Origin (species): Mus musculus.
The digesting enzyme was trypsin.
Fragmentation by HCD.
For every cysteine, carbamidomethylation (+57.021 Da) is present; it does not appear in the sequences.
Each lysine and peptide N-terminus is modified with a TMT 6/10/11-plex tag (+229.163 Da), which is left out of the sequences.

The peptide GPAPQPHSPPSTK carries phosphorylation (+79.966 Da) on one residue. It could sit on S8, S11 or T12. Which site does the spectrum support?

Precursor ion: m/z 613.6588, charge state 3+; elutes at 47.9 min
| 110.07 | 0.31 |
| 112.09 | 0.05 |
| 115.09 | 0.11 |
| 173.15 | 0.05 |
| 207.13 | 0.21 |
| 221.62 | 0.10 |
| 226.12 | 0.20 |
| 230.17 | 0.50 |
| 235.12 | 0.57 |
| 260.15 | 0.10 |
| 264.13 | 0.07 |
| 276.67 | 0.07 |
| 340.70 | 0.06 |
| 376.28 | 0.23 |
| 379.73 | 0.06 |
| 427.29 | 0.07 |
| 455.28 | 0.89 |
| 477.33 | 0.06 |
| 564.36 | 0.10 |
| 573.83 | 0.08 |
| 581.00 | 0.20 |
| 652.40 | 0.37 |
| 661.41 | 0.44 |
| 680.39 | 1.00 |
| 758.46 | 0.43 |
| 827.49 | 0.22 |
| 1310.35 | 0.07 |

The modification is on S8: GPAPQPHS(ph)PPSTK. Localization to S8 is in line with y3 at 564.36, y4 at 661.41 and y5 at 758.46; localization to S11 is not. S8, not T12, is consistent with y3 at 564.36, y4 at 661.41 and y5 at 758.46.

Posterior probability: 99%
Explained peaks:
mz,ion
680.39,b5
455.28,b3
235.12,internal-PH
230.17,tag ion
661.41,y4
758.46,y5
652.40,a5
110.07,immonium H
376.28,y1
827.49,y6-H3PO4
207.13,internal-PH-CO
581.00,prec-H3PO4^3
226.12,internal-PQ
564.36,y3
427.29,a3
379.73,y5^2
477.33,y2